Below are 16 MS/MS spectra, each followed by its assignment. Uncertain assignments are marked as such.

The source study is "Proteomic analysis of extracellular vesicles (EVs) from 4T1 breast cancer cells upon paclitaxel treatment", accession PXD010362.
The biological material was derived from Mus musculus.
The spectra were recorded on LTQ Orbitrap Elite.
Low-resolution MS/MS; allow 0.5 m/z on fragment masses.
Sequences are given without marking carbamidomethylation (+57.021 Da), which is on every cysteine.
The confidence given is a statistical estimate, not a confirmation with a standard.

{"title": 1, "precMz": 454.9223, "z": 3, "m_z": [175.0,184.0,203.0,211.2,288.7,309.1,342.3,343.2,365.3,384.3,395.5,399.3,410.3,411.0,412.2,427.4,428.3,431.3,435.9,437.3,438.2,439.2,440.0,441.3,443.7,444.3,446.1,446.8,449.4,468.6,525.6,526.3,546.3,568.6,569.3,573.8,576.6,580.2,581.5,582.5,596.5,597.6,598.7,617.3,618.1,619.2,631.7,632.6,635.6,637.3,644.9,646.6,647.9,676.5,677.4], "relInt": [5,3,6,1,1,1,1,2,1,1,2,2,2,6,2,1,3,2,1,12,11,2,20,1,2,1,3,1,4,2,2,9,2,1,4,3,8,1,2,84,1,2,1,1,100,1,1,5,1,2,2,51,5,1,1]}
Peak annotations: no assignments
What it could be: unidentified

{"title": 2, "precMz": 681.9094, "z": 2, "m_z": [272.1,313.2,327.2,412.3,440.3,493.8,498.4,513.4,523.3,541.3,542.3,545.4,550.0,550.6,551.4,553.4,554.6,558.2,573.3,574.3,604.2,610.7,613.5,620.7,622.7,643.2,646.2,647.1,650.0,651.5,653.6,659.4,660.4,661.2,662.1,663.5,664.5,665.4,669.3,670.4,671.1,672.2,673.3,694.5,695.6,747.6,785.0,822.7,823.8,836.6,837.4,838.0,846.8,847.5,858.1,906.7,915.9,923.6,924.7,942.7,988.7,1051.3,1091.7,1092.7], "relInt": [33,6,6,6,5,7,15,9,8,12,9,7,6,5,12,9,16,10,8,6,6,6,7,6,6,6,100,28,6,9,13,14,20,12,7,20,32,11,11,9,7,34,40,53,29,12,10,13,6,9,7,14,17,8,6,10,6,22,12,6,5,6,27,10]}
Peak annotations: no assignments
What it could be: unassigned

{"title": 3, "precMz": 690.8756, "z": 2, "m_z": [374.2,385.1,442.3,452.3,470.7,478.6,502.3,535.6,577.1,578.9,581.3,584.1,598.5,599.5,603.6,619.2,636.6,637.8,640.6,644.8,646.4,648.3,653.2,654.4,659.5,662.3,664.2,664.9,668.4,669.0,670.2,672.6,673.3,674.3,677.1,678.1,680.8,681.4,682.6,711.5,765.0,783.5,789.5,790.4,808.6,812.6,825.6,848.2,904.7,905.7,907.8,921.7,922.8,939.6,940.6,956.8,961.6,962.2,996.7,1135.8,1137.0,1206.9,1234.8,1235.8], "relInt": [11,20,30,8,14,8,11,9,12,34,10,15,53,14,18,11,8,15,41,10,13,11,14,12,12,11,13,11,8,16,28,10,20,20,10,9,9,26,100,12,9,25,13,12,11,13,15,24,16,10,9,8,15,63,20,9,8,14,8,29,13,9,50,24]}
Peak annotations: y5+ at 598.5, y6+ at 711.5, y7+ at 825.6, y9+ at 996.7, y10++ at 578.9, b3+ at 385.1, b6+ at 670.2, b7+ at 783.5, b10+ at 1135.8, b11+ at 1234.8, y7-NH3+ at 808.6, b6-NH3+ at 653.2, b4+ or y4+ at 442.3, y8+ or b8+ at 939.6, y5+ isotope at 599.5, b11+ isotope at 1235.8
What it could be:
- (-nh3)-QLCGNNIRPVVK | confident, 99%
Modifications: ammonia loss on the N-terminus

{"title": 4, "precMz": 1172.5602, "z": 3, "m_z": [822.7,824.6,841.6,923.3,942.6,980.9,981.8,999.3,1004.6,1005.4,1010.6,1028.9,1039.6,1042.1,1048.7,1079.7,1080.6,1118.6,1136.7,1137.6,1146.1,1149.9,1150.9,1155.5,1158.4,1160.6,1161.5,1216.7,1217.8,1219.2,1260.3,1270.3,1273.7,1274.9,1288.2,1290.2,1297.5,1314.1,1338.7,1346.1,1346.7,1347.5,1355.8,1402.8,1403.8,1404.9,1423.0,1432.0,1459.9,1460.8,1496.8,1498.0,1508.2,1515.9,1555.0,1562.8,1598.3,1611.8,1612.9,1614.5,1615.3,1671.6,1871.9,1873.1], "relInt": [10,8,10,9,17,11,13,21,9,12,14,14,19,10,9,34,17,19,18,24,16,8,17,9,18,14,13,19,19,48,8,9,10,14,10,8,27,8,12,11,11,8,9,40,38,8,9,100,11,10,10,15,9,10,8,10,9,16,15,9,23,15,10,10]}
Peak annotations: no assignments
What it could be: unidentified

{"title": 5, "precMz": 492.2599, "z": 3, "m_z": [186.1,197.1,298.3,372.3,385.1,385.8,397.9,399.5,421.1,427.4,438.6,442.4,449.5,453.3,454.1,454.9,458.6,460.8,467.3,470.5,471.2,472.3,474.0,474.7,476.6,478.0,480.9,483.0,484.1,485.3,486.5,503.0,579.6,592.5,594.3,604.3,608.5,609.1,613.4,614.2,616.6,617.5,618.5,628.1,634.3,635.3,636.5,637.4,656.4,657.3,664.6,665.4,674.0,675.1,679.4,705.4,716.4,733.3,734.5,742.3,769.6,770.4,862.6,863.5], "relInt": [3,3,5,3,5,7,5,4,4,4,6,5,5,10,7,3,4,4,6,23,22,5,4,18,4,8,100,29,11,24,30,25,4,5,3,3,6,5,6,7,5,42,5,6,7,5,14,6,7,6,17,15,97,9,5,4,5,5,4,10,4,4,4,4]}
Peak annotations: no assignments
What it could be: none found

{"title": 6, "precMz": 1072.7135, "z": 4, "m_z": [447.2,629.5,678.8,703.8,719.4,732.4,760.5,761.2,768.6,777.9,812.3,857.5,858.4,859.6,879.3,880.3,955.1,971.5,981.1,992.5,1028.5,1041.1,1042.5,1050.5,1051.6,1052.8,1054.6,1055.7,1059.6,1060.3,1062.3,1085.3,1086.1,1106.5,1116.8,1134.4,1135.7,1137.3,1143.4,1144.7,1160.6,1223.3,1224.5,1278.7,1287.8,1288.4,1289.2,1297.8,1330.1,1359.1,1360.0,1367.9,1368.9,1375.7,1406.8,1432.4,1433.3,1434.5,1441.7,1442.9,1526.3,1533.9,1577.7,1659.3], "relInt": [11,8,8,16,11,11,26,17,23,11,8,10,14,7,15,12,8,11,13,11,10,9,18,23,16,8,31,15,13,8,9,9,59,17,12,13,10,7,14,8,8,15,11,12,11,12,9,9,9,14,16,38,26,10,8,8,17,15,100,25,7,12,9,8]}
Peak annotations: y7+ at 719.4, y8+ at 879.3, y9+ at 992.5, y14++ at 760.5, y17++ at 955.1, y18++ at 1028.5, y19++ at 1086.1, y20++ at 1143.4, y22++ at 1288.4, y23++ at 1367.9, y24++ at 1441.7, y27++ at 1577.7, y28++ at 1659.3, b7+ at 858.4, b8+ at 971.5, b11+ at 1278.7, b12+ at 1406.8, b12++ at 703.8, b14++ at 857.5, b17++ at 1059.6, b28+++ at 1137.3, y24-H2O++ at 1432.4, a9+ or y28+++ at 1106.5, b9+ or y20-H2O++ at 1134.4, b7+ isotope at 859.6
What it could be:
- KRDNTNEIYSGKFCECDN(deam)FNCDRSNGLICGGNGVCR | possible, 50%
- KRDNTNEIYSGKFCECDNFNCDRSN(deam)GLICGGNGVCR | unlikely, 25%
- KRDNTNEIYSGKFCECDNFNCDRSNGLICGGNGVCR picked at isotope +1 | unlikely, 5%

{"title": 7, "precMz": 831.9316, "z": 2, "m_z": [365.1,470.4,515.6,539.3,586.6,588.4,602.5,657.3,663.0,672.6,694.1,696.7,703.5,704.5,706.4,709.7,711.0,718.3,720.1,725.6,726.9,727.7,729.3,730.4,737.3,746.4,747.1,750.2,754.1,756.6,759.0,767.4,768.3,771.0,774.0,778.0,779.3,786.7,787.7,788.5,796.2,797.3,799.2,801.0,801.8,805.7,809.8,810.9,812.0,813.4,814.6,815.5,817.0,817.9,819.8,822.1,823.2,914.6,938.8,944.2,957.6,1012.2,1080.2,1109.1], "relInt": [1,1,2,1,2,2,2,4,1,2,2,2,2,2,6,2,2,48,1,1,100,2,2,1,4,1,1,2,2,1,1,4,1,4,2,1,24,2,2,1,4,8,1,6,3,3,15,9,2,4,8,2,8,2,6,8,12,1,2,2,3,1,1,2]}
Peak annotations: no assignments
What it could be: no peptide assigned

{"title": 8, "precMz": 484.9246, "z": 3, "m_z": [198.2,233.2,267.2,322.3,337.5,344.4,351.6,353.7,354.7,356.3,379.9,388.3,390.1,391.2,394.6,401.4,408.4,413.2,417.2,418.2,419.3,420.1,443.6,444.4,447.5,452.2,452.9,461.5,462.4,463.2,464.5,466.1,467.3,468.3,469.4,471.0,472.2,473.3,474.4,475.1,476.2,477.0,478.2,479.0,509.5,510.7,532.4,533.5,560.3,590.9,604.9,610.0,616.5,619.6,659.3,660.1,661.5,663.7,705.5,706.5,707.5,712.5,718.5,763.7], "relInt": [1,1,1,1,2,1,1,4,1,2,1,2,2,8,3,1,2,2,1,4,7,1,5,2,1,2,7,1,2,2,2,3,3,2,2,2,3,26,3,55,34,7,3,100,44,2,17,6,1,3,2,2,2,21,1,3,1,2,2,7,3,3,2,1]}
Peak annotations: no assignments
What it could be: none found

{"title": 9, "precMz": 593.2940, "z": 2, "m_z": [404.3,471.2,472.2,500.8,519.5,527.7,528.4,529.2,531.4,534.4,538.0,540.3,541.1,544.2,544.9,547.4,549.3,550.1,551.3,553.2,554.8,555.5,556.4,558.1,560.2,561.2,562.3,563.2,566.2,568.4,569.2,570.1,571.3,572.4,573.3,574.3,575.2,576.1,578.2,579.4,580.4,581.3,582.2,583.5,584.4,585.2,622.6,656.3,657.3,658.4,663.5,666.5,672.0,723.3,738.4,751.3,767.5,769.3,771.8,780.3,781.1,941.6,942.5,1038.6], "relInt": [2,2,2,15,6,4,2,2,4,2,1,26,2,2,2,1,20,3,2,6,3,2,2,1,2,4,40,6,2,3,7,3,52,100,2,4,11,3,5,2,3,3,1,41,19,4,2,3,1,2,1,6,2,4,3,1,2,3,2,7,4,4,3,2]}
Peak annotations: no assignments
What it could be: no confident match

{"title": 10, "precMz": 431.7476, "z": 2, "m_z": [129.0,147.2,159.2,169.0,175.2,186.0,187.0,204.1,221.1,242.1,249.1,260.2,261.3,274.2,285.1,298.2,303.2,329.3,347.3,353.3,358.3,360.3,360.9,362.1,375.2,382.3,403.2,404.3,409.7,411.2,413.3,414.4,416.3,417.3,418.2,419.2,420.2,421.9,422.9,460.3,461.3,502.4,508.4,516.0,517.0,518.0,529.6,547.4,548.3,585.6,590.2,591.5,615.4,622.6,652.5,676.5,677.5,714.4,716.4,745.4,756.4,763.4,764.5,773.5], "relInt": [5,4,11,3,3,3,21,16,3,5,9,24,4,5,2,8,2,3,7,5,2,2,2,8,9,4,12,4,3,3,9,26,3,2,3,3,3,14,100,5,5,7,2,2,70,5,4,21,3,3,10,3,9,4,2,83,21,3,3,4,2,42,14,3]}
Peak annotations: y1+ at 147.2, y2+ at 260.2, y3+ at 347.3, y4+ at 460.3, b4+ at 403.2, b7+ at 716.4, y3-H2O+ at 329.3, y6-NH3+ at 615.4, a3+ at 274.2, a4+ at 375.2, parent-H2O++ at 422.9, b4+ isotope at 404.3
What it could be:
- (ac)-TSATLSIK | possible, 60%
- (ac)-TSATLSLK | unlikely, 35%

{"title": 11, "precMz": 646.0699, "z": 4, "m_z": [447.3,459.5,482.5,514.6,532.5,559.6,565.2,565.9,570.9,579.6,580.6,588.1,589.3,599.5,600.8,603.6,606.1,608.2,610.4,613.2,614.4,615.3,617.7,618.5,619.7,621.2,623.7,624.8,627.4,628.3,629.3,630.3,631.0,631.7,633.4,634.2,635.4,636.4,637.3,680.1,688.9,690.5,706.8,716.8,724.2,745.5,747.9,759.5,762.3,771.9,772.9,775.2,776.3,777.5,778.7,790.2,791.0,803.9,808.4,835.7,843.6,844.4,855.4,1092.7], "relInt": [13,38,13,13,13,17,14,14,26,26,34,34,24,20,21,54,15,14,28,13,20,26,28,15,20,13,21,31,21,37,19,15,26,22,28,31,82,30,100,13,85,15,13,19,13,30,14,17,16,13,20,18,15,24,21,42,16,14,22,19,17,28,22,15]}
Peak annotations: no assignments
What it could be: no reliable match

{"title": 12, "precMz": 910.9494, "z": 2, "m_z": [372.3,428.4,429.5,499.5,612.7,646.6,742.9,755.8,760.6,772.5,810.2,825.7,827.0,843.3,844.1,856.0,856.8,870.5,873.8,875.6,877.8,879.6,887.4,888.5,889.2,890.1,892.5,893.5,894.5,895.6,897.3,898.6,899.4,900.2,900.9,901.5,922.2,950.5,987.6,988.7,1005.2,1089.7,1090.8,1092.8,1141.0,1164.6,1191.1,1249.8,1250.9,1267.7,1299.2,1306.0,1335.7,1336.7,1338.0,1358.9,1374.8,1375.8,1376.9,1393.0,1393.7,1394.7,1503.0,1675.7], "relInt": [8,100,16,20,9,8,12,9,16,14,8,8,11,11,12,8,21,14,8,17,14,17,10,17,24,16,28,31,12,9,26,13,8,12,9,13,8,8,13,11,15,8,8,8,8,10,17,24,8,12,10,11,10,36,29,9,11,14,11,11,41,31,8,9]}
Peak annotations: no assignments
What it could be: unidentified

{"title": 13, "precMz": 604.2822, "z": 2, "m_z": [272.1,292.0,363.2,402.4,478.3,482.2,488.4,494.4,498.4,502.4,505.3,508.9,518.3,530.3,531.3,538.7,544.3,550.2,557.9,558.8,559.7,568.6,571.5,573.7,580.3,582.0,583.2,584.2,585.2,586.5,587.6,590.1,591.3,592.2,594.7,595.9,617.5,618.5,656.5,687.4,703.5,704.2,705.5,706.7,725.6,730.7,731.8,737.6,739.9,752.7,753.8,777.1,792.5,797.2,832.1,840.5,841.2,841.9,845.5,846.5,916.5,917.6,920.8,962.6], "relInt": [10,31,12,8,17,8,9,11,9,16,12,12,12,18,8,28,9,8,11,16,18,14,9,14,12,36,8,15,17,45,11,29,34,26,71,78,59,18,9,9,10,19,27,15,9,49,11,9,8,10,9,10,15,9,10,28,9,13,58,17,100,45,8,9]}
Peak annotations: no assignments
What it could be: no reliable match

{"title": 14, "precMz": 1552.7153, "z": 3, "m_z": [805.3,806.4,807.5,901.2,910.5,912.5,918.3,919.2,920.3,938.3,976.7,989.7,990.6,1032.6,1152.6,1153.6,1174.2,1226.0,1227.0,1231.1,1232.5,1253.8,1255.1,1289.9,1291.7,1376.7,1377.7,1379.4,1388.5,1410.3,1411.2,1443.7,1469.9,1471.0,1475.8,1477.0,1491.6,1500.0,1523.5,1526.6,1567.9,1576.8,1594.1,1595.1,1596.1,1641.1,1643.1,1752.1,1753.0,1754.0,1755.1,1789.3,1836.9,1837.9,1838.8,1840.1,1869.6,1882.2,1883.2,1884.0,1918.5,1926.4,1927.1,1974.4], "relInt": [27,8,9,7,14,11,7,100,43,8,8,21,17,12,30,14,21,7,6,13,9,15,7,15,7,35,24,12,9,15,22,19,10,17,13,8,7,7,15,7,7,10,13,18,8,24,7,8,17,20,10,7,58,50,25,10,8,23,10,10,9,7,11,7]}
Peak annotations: no assignments
What it could be: no reliable match

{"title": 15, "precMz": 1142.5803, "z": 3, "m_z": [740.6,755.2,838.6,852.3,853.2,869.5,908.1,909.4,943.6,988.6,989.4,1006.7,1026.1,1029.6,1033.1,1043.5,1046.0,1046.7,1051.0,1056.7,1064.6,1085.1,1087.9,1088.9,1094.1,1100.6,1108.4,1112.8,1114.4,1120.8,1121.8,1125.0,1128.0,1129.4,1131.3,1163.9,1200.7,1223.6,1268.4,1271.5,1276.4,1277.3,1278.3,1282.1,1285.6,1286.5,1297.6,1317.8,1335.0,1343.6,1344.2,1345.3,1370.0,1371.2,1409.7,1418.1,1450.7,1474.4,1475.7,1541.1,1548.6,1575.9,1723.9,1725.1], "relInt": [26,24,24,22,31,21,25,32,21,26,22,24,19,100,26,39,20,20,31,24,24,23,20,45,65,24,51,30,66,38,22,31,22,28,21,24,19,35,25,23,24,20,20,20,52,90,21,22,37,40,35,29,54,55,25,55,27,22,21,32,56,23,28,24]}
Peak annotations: no assignments
What it could be: none found

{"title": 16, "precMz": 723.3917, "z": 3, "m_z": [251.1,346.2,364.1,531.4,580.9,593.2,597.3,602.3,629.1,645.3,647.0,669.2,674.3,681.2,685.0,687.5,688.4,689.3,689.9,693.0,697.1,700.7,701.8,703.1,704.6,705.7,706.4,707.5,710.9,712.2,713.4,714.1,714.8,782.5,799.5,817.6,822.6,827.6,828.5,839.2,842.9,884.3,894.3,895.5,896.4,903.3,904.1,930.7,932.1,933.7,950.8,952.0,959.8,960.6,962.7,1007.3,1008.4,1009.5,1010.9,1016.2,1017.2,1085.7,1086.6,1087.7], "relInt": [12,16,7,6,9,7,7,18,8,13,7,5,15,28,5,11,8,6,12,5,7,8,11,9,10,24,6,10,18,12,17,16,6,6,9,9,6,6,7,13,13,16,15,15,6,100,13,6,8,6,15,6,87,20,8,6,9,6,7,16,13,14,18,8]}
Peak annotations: no assignments
What it could be: unidentified